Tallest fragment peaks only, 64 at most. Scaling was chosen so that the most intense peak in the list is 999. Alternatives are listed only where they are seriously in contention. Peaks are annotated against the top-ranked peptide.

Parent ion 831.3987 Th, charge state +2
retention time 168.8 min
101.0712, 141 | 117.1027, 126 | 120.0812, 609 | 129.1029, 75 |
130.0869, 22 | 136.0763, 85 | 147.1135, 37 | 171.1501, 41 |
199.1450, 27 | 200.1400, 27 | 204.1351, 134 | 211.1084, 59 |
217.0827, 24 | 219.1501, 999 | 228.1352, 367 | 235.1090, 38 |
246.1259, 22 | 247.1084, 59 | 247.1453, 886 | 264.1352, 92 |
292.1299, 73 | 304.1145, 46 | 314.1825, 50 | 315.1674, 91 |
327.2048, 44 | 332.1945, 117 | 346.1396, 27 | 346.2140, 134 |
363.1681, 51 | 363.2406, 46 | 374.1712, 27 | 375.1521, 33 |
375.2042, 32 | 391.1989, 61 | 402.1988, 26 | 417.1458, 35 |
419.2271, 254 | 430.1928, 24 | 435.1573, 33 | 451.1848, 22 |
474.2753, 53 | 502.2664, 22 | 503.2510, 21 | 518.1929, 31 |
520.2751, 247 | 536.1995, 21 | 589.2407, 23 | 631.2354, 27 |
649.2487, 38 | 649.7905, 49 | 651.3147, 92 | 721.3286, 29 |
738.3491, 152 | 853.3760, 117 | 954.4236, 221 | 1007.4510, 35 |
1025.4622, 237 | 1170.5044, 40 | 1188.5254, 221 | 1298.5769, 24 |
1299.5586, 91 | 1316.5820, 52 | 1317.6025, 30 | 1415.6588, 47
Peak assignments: y_1 147.1135, y_2 204.1351, y_3 332.1945, y_4 419.2271, y_5 520.2751, y_6 651.3147, y_7 738.3491, y_8 853.3760, y_9 954.4236, y_10 1025.4622, y_11 1188.5254, y_12 1316.5820, y_13 1415.6588, b_2 247.1453, b_3 346.2140, b_4 474.2753, y_1-H2O 129.1029, y_1-NH3 130.0869, y_3-H2O 314.1825, y_3-NH3 315.1674, y_4-NH3 402.1988, y_5-H2O 502.2664, y_5-NH3 503.2510, y_7-NH3 721.3286, y_10-H2O 1007.4510, y_11-H2O 1170.5044, y_12-H2O 1298.5769, y_12-NH3 1299.5586, y_12-H2O++ 649.7905, a_2 219.1501, int VV-CO 171.1501, int VV 199.1450, int VQ-CO 200.1400, int TD 217.0827, int VQ 228.1352, int YA 235.1090, int QY-CO 264.1352, int QY 292.1299, int TDS 304.1145, int VVQ 327.2048, int QYA 363.1681, int TSQG 374.1712, int ATDS 375.1521, int VQY 391.1989, int TDSM 435.1573, int YATD 451.1848, imm Q 101.0712, imm F 120.0812, imm Y 136.0763
Peptide call: FVVQYATDSMTSQGK [high, 99%]
Molecular formula: C72H112N18O25S
Precursor mass error: +3.7 ppm
Bonds covered: 13 of 14
Measured neutral mass: 1660.783 Da

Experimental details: The digest was prepared with trypsin. Recorded with HCD fragmentation (instrument: orbitrap).